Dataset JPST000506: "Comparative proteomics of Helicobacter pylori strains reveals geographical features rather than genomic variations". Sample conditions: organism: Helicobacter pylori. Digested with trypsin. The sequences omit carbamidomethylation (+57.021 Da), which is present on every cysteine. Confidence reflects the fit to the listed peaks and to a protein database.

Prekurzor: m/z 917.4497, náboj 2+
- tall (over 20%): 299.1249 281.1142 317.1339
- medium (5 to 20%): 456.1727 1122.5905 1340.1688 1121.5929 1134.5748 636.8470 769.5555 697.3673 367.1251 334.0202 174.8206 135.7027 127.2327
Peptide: SPNDLNAMNEAFNRLK (tentative, 60%)
Assignments: 281.1142 is b3-H2O | 299.1249 is b3 | 1122.5905 is y9